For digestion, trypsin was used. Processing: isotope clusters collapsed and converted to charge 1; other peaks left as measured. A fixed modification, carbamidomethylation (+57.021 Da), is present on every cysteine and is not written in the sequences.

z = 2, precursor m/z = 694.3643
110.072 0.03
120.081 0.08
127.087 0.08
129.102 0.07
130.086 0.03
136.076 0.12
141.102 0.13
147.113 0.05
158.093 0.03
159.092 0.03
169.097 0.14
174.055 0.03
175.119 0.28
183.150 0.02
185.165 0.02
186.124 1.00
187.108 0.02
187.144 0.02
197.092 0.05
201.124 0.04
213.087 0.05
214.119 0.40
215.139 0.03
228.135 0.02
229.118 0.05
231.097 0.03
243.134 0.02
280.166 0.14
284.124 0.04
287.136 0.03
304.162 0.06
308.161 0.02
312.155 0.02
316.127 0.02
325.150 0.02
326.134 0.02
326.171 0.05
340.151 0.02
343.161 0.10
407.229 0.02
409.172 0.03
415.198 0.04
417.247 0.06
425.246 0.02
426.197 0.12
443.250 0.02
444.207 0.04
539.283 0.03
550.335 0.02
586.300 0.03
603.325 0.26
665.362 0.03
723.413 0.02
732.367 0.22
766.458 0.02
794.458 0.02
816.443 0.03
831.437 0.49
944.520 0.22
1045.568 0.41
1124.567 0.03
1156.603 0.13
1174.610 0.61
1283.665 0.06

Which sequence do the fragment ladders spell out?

The neutral mass calculated from the precursor m/z 694.3643 and charge 2+ is 1386.714 Da.

In the y series, reading runs from the C-terminus and begins at water plus a proton (19.018):
y1 175.119: +156.101 = R
y2 304.162: +129.043 = E
y3 417.247: +113.085 = L/I
y4 603.325: +186.078 = W
y5 732.367: +129.042 = E
y6 831.437: +99.070 = V
y7 944.520: +113.083 = L/I
y8 1045.568: +101.048 = T
y9 1174.610: +129.042 = E
Subtract the last y ion from the whole peptide (MH+): 213.11 = a gap, perhaps G + R, or N + V

For the b series, read from the N-terminus and start from a proton (1.007):
b2 214.119: +213.112 = a gap, perhaps G + R, or N + V
b3 343.161: +129.042 = E
b4 444.207: +101.046 = T

The steps fix [213.112 Da]ETLVEWLER, where a mass stands for residues that they leave open. L is written for L/I.

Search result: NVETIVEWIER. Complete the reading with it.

213.112 = NV (calculated 213.111)
Calculated mass 1386.714 Da; observed 1386.714 Da.

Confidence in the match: 0.99
Identified fragments:
  158.09 y1-NH3
  159.09 W immonium
  175.12 y1
  186.12 a2
  187.14 internal TI-CO
  197.09 b2-NH3
  201.12 internal VE-CO
  213.09 internal ET-H2O
  214.12 b2
  215.14 internal TI
  229.12 internal VE
  231.10 internal ET
  243.13 internal IE
  287.14 y2-NH3
  304.16 y2
  316.13 internal EW
  325.15 b3-H2O
  326.13 b3-NH3
  343.16 b3
  415.20 internal VEW
  417.25 y3
  426.20 b4-H2O
  443.25 internal VETI
  444.21 b4
  539.28 b5-H2O
  586.30 y4-NH3
  603.33 y4
  732.37 y5
  831.44 y6
  944.52 y7
  1045.57 y8
  1156.60 y9-H2O
  1174.61 y9